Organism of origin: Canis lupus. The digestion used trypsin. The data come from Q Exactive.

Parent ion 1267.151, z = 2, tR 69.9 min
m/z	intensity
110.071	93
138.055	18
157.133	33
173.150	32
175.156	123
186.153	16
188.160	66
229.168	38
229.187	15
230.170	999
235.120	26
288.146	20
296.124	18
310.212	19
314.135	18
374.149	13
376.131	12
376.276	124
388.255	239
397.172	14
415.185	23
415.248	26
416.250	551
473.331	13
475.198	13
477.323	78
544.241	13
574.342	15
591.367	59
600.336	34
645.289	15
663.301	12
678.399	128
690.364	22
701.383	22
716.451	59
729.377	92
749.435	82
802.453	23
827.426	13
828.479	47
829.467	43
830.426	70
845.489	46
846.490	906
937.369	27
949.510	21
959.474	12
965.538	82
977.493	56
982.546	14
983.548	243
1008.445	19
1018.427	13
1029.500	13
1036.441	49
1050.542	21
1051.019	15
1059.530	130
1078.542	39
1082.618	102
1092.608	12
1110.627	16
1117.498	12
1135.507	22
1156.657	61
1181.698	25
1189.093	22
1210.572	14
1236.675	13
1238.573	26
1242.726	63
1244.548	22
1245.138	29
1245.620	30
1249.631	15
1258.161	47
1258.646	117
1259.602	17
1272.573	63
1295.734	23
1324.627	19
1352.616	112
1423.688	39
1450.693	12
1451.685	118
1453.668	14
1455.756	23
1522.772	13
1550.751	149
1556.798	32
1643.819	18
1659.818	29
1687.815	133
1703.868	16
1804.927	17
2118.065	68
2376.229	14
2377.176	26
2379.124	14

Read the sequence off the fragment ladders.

In neutral form, the 2+ precursor at m/z 1267.151 has a mass of 2532.287 Da.

y ladder as read from the C-terminus, with water plus a proton (19.018) as the base:
y1 376.276: +357.258 = K(+229.16)
y2 477.323: +101.047 = T
y3 591.367: +114.044 = N
y4 678.399: +87.032 = S
y5 749.435: +71.036 = A
y6 846.490: +97.055 = P
y7 983.548: +137.058 = H
y8 1082.618: +99.070 = V
y10 1295.734: +213.116 = tentatively G + R, or N + V, order unknown
y11 1455.756: +160.022 = C(+57.02)
y12 1556.798: +101.042 = T
y13 1703.868: +147.070 = F
y14 1804.927: +101.059 = T
y? 2118.065: +313.138 = unidentified residues
Step from the last y ion to MH+: 415.23 = W with the terminal +229.16

b series, reading in from the N-terminus, initial value a proton (1.007):
b1 416.250: +415.243 = W with the terminal +229.16
b3 600.336: +184.086 = tentatively P + S, order unknown
b4 729.377: +129.041 = E
b5 830.426: +101.049 = T
b6 977.493: +147.067 = F
b7 1078.542: +101.049 = T
b8 1238.573: +160.031 = C(+57.02)
b9 1352.616: +114.043 = N
b10 1451.685: +99.069 = V
b11 1550.751: +99.066 = V
b12 1687.815: +137.064 = H

Putting the steps together: [TMT6plex]-W[184.086]ETFTC[Carbamidomethyl]NVVHPASNTK[TMT6plex]. This is not a full sequence.

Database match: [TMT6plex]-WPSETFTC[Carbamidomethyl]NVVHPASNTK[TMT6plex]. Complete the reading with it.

184.086 Da is PS, whose residues add up to 184.085.
The peptide's calculated mass is 2532.284 Da.

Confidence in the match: 99%
Ion assignments:
376.276  y1
477.323  y2
591.367  y3
678.399  y4
749.435  y5
846.490  y6
983.548  y7
1082.618  y8
1295.734  y10
1455.756  y11
1556.798  y12
1703.868  y13
1804.927  y14
2118.065  y17
1059.530  y17++
416.250  b1
600.336  b3
729.377  b4
830.426  b5
977.493  b6
1078.542  b7
1238.573  b8
1352.616  b9
1451.685  b10
1550.751  b11
1687.815  b12
574.342  y3-NH3
828.479  y6-H2O
829.467  y6-NH3
965.538  y7-H2O
1051.019  y17-NH3++
959.474  b6-H2O
388.255  a1
701.383  a4
1050.542  a7
1210.572  a8
1324.627  a9
1423.688  a10
1659.818  a12
1258.646  parent-NH3++
235.120  int. HP
296.124  int. PSE-H2O
314.135  int. PSE
374.149  int. C[Carbamidomethyl]NV
376.131  int. TC[Carbamidomethyl]N
415.185  int. PSET
475.198  int. TC[Carbamidomethyl]NV
663.301  int. PSETFT
110.071  Imm-H
230.170  whole tag